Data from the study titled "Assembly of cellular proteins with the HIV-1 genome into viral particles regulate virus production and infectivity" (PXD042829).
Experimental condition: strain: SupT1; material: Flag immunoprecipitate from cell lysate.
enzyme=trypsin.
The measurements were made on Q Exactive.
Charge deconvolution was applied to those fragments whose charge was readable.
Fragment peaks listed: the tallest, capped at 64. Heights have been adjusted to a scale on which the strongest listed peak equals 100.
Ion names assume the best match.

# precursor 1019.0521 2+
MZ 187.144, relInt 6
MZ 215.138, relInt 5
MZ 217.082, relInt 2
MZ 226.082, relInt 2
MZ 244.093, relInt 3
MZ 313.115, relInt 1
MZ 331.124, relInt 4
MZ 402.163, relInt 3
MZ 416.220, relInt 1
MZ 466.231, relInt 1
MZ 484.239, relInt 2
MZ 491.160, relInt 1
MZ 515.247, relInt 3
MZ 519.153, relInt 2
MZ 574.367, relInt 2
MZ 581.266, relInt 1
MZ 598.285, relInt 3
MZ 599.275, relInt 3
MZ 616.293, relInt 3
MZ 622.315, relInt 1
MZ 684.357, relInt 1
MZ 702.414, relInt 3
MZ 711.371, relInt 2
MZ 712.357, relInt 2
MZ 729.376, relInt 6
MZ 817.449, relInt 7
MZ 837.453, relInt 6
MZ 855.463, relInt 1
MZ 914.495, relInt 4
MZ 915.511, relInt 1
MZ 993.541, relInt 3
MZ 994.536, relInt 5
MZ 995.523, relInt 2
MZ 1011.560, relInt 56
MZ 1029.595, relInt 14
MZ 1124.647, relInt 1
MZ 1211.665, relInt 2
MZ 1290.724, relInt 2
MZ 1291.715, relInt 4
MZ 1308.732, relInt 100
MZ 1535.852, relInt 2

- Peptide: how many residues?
  Length: 20 residues.

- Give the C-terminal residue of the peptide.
  Arginine, R.

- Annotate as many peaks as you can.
  * 187.144 = a(2)
* 215.138 = b(2)
* 217.082 = int SE
* 226.082 = int EN-H2O
* 244.093 = int EN
* 313.115 = int SEN-H2O
* 331.124 = int SEN
* 402.163 = int ASEN
* 484.239 = b(5)-H2O
* 574.367 = y(5)
* 598.285 = b(6)-H2O
* 599.275 = b(6)-NH3
* 616.293 = b(6)
* 702.414 = y(14)-H2O^2
* 711.371 = b(7)-H2O
* 712.357 = b(7)-NH3
* 729.376 = b(7)
* 817.449 = y(8)
* 914.495 = y(9)
* 993.541 = y(10)-H2O
* 994.536 = y(10)-NH3
* 1011.560 = y(10)
* 1124.647 = y(11)
* 1211.665 = y(12)
* 1290.724 = y(13)-H2O
* 1291.715 = y(13)-NH3
* 1308.732 = y(13)
* 1535.852 = y(15)

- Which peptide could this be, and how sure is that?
  TLASENIPSLPPGGELASKR [almost certain, 99%]

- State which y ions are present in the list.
  y5, y8, y9, y10, y11, y12, y13 and y15.